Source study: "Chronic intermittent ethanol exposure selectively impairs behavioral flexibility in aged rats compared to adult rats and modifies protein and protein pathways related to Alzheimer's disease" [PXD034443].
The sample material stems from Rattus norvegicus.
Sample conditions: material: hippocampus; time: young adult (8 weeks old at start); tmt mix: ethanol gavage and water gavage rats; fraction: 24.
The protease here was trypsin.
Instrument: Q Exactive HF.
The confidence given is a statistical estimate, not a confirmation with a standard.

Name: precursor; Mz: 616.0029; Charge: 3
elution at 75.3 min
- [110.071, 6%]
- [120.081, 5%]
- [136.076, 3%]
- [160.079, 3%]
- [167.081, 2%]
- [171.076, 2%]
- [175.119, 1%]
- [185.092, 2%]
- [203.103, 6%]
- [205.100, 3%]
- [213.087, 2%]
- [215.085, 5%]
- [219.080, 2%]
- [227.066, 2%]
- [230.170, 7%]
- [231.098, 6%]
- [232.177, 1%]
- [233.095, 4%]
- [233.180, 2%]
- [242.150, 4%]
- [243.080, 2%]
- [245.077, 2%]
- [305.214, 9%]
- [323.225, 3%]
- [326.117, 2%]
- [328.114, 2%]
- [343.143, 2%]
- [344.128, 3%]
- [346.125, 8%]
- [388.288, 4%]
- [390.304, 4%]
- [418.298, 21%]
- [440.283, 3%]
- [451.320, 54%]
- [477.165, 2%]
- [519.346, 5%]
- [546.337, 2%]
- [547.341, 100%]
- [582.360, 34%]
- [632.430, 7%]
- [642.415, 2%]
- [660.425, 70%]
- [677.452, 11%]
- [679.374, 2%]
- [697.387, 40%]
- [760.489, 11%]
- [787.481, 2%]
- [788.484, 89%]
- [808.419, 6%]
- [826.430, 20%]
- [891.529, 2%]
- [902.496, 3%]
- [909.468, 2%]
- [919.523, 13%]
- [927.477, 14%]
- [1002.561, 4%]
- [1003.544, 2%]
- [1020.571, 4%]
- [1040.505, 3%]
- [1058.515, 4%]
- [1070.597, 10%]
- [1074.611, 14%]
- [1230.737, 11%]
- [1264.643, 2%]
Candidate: [+304.2071]-LELQMTEDMK[+304.2071]
Confidence in the match: 99%
Not ruled out: none close
Modifications: a TMTpro tag on the N-terminus and a TMTpro tag on K10
Elemental formula: C67[13C]14H138N14[15N]4O25S2
Intensity explained: 84%
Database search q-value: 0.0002
Protein: Protein FAM81A (Fam81a, D4A7T8)
Location: 306-315
Observed mass: 1844.987 Da
Order taken from the database: none
Marked peaks:
- [110.071, 6%] none
- [120.081, 5%] none
- [136.076, 3%] none
- [160.079, 3%] none
- [167.081, 2%] none
- [171.076, 2%] none
- [175.119, 1%] none
- [185.092, 2%] none
- [203.103, 6%] internal-TE-CO
- [205.100, 3%] internal-MT-CO
- [213.087, 2%] internal-TE-H2O
- [215.085, 5%] internal-MT-H2O
- [219.080, 2%] none
- [227.066, 2%] internal-ED-H2O
- [230.170, 7%] none
- [231.098, 6%] internal-TE
- [232.177, 1%] none
- [233.095, 4%] internal-MT
- [233.180, 2%] none
- [242.150, 4%] internal-LQ
- [243.080, 2%] none
- [245.077, 2%] internal-ED
- [305.214, 9%] whole tag
- [323.225, 3%] none
- [326.117, 2%] none
- [328.114, 2%] internal-TED-H2O
- [343.143, 2%] none
- [344.128, 3%] none
- [346.125, 8%] internal-TED
- [388.288, 4%] none
- [390.304, 4%] a1+
- [418.298, 21%] b1+
- [440.283, 3%] none
- [451.320, 54%] y1+
- [477.165, 2%] internal-MTED
- [519.346, 5%] a2+
- [546.337, 2%] none
- [547.341, 100%] b2+
- [582.360, 34%] y2+
- [632.430, 7%] a3+
- [642.415, 2%] b3-H2O+
- [660.425, 70%] b3+
- [677.452, 11%] none
- [679.374, 2%] y3-H2O+
- [697.387, 40%] y3+
- [760.489, 11%] a4+
- [787.481, 2%] none
- [788.484, 89%] b4+
- [808.419, 6%] y4-H2O+
- [826.430, 20%] y4+
- [891.529, 2%] a5+
- [902.496, 3%] b5-NH3+
- [909.468, 2%] y5-H2O+
- [919.523, 13%] b5+
- [927.477, 14%] y5+
- [1002.561, 4%] b6-H2O+
- [1003.544, 2%] b6-NH3+
- [1020.571, 4%] b6+
- [1040.505, 3%] y6-H2O+
- [1058.515, 4%] y6+
- [1070.597, 10%] none
- [1074.611, 14%] none
- [1230.737, 11%] none
- [1264.643, 2%] b8+